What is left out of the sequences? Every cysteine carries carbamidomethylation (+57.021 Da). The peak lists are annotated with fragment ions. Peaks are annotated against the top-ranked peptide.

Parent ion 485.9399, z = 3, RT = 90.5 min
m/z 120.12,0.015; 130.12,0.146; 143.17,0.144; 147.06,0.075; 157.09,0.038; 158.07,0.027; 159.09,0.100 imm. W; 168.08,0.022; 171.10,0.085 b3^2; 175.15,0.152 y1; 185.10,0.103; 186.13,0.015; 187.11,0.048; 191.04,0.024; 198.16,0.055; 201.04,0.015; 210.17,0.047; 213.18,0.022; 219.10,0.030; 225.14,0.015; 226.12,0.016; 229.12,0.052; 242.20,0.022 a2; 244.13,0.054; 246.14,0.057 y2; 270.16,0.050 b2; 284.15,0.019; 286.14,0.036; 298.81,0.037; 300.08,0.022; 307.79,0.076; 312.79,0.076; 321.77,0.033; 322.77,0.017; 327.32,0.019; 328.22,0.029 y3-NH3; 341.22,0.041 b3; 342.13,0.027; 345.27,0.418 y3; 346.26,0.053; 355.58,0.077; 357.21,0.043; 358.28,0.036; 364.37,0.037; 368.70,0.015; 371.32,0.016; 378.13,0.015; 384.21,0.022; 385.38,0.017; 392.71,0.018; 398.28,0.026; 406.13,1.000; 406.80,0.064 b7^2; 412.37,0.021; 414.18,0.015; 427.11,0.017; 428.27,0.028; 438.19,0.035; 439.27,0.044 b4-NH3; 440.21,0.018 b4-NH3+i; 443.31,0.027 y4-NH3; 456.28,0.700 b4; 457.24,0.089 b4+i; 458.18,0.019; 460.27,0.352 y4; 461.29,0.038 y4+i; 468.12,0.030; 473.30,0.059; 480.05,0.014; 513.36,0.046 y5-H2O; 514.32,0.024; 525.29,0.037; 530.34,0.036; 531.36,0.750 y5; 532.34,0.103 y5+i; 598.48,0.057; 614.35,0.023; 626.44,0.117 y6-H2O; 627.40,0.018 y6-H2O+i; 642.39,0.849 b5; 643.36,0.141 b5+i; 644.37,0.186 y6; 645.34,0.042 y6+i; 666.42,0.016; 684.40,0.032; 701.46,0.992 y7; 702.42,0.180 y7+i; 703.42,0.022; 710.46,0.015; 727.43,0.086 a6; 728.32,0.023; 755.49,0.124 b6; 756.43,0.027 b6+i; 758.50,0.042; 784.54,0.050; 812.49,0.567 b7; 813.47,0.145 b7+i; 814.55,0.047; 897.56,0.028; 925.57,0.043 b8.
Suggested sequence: RLADWLGLADVAR
Estimated probability: 99%
Formula: C65H106N20O18 | Mass error: -1.0 ppm | Share of listed intensity explained: 66% | Cleavages seen: 11 of 12

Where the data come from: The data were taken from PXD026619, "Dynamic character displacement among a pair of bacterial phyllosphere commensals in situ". Organisms in this study: Rhizobium sp. Leaf68 and Sphingomonas sp. Leaf257. enzyme=trypsin. MS2 spectra: HCD, acquired on Orbitrap Fusion. Low-resolution MS/MS; allow 0.5 m/z on fragment masses.